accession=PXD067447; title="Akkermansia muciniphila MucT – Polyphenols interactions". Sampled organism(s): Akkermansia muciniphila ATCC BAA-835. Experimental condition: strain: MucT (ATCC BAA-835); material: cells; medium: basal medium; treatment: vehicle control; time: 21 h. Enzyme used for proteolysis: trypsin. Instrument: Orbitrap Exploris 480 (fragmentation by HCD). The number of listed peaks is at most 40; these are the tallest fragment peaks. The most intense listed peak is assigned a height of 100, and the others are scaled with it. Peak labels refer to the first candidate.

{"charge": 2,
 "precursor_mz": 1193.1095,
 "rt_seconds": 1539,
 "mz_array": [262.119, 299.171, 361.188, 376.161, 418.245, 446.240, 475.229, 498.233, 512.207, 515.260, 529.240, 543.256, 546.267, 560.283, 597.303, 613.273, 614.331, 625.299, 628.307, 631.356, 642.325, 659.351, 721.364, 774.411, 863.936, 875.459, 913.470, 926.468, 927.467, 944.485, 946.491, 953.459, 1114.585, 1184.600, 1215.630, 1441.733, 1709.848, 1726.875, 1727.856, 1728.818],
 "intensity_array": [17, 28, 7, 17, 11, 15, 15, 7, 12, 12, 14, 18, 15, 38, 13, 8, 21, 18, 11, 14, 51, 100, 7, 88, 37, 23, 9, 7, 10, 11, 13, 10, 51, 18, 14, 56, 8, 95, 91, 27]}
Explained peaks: NF internal at 262.119 | b3 at 299.171 | FNV internal at 361.188 | NFN internal at 376.161 | a4 at 418.245 | b4 at 446.240 | NFNV internal at 475.229 | b5-NH3 at 543.256 | b5 at 560.283 | a6 at 631.356 | b6-NH3 at 642.325 | b6 at 659.351 | y15++ at 721.364 | y8 at 774.411 | y18++ at 863.936 | y9 at 875.459 | y19++ at 913.470 | b9-H2O at 926.468 | b9 at 944.485 | y10 at 946.491 | y12 at 1114.585 | parent-NH3++ at 1184.600 | y13 at 1215.630 | y15 at 1441.733 | y18-NH3 at 1709.848 | y18 at 1726.875
Putative IDs:
1) ALNFNVPSTPETPAATPGNSSGKK (fairly confident)
Theoretical neutral mass: 2384.1972 Da | Matched intensity: 74% | Backbone bonds with an ion: 10 of 23 | From protein: Polysaccharide deacetylase (Amuc_1616, B2ULZ2) | Observed mass: 2384.204 Da | Residues whose order the peaks leave open: A1-N3, P7-T9, P10-E11, P13-A14, P17-K24